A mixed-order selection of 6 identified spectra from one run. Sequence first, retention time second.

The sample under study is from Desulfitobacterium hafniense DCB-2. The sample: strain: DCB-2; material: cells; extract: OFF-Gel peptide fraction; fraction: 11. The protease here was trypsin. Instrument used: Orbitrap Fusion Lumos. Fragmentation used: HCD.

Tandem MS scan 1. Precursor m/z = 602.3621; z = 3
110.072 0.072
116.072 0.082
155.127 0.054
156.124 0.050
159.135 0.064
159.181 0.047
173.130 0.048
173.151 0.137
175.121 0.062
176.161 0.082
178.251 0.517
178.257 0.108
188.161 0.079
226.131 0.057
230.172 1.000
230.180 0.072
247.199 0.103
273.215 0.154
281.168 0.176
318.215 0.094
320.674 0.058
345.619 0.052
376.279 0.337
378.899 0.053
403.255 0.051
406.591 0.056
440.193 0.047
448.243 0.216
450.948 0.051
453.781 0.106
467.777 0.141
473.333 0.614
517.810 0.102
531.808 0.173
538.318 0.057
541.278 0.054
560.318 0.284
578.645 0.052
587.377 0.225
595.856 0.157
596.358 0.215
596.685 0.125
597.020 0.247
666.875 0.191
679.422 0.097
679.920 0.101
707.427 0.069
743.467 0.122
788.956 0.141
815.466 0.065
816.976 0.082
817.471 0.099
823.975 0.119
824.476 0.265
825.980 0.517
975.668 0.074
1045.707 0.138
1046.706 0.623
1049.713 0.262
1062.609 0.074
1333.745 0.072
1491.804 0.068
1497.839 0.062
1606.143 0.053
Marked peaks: 230.172: whole tag, 376.279: y1, 403.255: b2^2, 448.243: b1, 467.777: b3^2, 473.333: y2, 531.808: b4^2, 560.318: b5^2, 587.377: y3, 596.358: prec-H2O^3, 596.685: prec-NH3^3, 597.020: prec-NH3^3 isotope, 666.875: b7^2, 679.422: y8^2, 679.920: y8^2 isotope, 743.467: y5, 1062.609: b4
Putative peptide: [TMT6plex]-W[Dioxidation]K[TMT6plex]EQGVNPK[TMT6plex] [good, 90%]
Retention time: 58.2 min

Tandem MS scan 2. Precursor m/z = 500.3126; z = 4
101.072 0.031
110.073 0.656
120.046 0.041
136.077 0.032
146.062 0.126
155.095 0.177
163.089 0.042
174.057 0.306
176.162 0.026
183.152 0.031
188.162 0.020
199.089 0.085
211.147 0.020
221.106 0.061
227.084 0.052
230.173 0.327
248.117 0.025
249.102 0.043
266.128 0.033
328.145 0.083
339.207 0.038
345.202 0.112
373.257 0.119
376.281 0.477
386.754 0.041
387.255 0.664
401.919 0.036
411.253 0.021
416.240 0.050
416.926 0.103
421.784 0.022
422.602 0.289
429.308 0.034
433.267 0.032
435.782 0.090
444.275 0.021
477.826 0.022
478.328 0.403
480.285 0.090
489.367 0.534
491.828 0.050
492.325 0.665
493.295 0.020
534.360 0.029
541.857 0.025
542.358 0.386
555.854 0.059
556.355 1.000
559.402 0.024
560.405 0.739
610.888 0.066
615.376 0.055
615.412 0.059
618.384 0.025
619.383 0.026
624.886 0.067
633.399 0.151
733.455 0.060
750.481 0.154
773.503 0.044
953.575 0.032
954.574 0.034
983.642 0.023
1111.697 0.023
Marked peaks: 101.072: imm. Q, 110.073: imm. H, 183.152: PL-CO internal, 211.147: PL internal, 230.173: whole tag, 266.128: QH internal, 328.145: HW[Trp->Kynurenin] internal, 339.207: y6^3, 345.202: b1, 376.281: y1, 387.255: b3^2, 416.240: b2, 416.926: b7^3, 429.308: AK[TMT6plex] internal, 435.782: b4^2, 444.275: y5^2, 480.285: b8^3, 489.367: y2, 492.325: b5^2, 556.355: b6^2, 560.405: y3, 624.886: b7^2, 733.455: y4-NH3, 750.481: y4, 773.503: b3, 983.642: b5, 1111.697: b6
Putative peptide: [TMT6plex]-DAK[TMT6plex]PLQHW[Trp->Kynurenin]ALK[TMT6plex] [good, 90%]
Retention time: 75.9 min

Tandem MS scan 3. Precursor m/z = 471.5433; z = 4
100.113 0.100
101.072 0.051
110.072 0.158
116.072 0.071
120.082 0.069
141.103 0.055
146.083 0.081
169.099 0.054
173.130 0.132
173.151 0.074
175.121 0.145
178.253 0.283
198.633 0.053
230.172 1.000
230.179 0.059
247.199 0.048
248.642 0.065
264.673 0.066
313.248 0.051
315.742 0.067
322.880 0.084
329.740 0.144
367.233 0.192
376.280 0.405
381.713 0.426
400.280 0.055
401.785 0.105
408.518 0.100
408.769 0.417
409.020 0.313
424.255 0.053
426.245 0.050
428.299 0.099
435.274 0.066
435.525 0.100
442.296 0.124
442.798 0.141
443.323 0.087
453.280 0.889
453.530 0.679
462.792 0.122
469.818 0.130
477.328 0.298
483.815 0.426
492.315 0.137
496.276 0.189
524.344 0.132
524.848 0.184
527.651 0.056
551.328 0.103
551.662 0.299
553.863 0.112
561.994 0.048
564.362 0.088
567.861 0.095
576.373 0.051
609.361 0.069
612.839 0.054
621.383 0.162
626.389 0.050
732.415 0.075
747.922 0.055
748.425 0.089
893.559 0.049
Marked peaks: 101.072: imm. Q, 110.072: imm. H, 230.172: whole tag, 248.642: b2^2, 322.880: b4^3, 367.233: b1, 376.280: y1, 477.328: y2, 483.815: b4^2, 496.276: b2, 564.362: y3, 567.861: b6^2, 609.361: b3, 621.383: y4, 732.415: y5-NH3
Putative peptide: [TMT6plex]-HELK[TMT6plex]PAQGSTK[TMT6plex] [firm, 99%]
Retention time: 52.4 min

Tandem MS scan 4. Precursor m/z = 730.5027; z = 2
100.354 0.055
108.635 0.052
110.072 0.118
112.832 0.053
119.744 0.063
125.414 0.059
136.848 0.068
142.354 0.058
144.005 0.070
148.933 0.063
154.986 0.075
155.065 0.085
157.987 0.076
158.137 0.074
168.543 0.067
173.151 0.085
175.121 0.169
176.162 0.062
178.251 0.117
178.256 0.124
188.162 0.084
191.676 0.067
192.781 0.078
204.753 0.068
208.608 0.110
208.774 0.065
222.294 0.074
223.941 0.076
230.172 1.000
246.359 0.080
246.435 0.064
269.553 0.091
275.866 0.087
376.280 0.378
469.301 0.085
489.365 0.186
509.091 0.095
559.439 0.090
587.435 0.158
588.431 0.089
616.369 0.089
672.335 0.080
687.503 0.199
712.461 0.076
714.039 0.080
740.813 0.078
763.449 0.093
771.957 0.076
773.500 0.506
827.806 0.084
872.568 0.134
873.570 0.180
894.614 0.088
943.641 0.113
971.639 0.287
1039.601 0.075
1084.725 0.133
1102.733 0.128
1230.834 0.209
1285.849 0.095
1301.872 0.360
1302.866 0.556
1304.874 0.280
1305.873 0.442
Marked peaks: 230.172: whole tag, 376.280: y1, 489.365: y2, 559.439: a1, 587.435: b1, 588.431: y3, 687.503: y4, 773.500: b3, 872.568: b4, 873.570: y6, 943.641: a5, 971.639: b5, 1084.725: b6
Putative peptide: [TMT6plex]-K[TMT6plex]ADVVLK[TMT6plex] [good, 95%]
Retention time: 71.3 min

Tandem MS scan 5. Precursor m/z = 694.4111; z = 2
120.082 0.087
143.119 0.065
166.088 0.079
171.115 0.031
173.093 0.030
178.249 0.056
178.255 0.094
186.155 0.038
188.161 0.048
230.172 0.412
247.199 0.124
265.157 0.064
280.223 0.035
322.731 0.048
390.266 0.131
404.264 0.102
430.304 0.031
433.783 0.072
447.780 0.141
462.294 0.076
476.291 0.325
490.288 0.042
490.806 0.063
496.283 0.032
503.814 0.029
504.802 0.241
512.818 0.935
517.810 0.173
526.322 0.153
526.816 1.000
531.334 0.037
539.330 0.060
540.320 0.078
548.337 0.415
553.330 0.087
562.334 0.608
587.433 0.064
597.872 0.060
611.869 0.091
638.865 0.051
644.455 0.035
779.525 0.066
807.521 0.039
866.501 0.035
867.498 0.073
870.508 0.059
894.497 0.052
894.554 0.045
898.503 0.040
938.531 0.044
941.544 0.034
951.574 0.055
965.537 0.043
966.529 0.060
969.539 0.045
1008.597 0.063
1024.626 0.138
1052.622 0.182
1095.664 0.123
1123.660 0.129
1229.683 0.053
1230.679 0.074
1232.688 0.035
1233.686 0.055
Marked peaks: 120.082: imm. F, 143.119: AV-CO internal, 166.088: y1, 171.115: AV internal, 173.093: TA internal, 230.172: whole tag, 265.157: y2, 447.780: b4^2, 476.291: b5^2, 517.810: b6-H2O^2, 526.816: b6^2, 553.330: b7-H2O^2, 562.334: b7^2, 587.433: b1, 611.869: b8^2, 644.455: b2, 779.525: a3, 807.521: b3, 894.554: b4, 951.574: b5, 1024.626: a6, 1052.622: b6, 1095.664: a7, 1123.660: b7
Putative peptide: [TMT6plex]-K[TMT6plex]GYSGTAVF [firm, 99%]
Retention time: 78.6 min

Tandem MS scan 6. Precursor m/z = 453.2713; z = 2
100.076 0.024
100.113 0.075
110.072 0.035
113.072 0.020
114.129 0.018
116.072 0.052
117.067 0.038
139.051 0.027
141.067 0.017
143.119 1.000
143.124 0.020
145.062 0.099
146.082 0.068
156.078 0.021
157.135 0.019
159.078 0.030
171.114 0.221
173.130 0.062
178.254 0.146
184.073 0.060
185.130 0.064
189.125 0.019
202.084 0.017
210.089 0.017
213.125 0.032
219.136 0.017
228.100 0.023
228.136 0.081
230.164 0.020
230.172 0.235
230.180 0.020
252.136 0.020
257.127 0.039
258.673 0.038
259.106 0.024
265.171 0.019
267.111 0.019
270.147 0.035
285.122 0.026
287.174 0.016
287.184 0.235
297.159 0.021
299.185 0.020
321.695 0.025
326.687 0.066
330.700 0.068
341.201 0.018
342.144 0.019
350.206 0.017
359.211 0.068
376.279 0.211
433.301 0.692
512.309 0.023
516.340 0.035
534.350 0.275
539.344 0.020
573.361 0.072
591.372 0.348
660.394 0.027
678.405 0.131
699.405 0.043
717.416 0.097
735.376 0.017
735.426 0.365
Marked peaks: 117.067: GS-CO internal, 141.067: GT-H2O internal, 143.119: a2, 145.062: GS internal, 159.078: GT internal, 171.114: b2, 184.073: GSG-H2O internal, 202.084: GSG internal, 228.136: b3, 230.172: whole tag, 287.184: y4-H2O^2, 297.159: b4-H2O, 330.700: y5-H2O^2, 359.211: y6-H2O^2, 376.279: y1, 433.301: y2, 516.340: y3-H2O, 534.350: y3, 573.361: y4-H2O, 591.372: y4, 660.394: y5-H2O, 678.405: y5, 717.416: y6-H2O, 735.426: y6
Putative peptide: GIGSGTGK[TMT6plex] [firm, 99%]
Retention time: 44.3 min